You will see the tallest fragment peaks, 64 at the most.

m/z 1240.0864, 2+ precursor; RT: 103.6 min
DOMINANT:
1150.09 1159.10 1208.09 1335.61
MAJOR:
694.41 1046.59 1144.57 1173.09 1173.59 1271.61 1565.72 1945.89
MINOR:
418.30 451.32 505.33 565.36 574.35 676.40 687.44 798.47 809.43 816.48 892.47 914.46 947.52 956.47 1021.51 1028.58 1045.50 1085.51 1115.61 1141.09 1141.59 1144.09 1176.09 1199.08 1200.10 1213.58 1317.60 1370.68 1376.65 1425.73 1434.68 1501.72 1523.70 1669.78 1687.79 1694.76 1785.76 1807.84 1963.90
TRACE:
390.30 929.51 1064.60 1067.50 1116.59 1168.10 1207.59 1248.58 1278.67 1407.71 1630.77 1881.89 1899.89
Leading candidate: [TMTpro]-ISS[Phospho]IEMVSYEM[Oxidation]DENK[TMTpro]
Chance of being right: 0.98
Chemical formula: C90[13C]14H170N19[15N]4O39PS2 | Precursor error: +1.1 ppm | Intensity explained: 56% | Cleavages seen: 14 of 14 | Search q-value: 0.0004 | Taxon: Plasmodium falciparum | Observed mass: 2478.158 Da | Order not fixed by the main ion series: none
Fragment assignments: 390.30 a1, 418.30 b1, 451.32 y1, 505.33 b2, 565.36 y2, 574.35 b3-H3PO4, 676.40 y3-H2O, 687.44 b4-H3PO4, 694.41 y3, 809.43 y4, 816.48 b5-H3PO4, 892.47 y5-CH4SO, 914.46 b5, 947.52 b6-H3PO4, 956.47 y5, 1021.51 y6-CH4SO, 1045.50 b6, 1046.59 b7-H3PO4, 1067.50 y6-H2O, 1085.51 y6, 1144.57 b7, 1208.09 prec-CH4SO^2+, 1213.58 b8-H2O, 1248.58 y7, 1271.61 y8-CH4SO, 1317.60 y8-H2O, 1335.61 y8, 1370.68 y9-CH4SO, 1376.65 b9-H2O, 1425.73 b10-H3PO4, 1434.68 y9, 1501.72 y10-CH4SO, 1523.70 b10, 1565.72 y10, 1630.77 y11-CH4SO, 1687.79 b12-H3PO4, 1694.76 y11, 1785.76 b12, 1807.84 y12, 1963.90 y14-H3PO4

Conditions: The sample is from Plasmodium falciparum 3D7. Experimental condition: strain: 3D7; material: schizonts; treatment: compound 2 for 2 h then washout for 15 min; extract: phosphopeptides (SMOAC TiO2 and Fe-NTA), high pH reversed-phase fraction; tmt mix: PKG-GFP control, pkg T695A and pkg T695E lines (rapamycin treated), 3 biological x 2 technical replicates; fraction: 4. The proteins were cleaved with trypsin. The mass spectrometer used was Orbitrap Eclipse, with CID as the fragmentation method.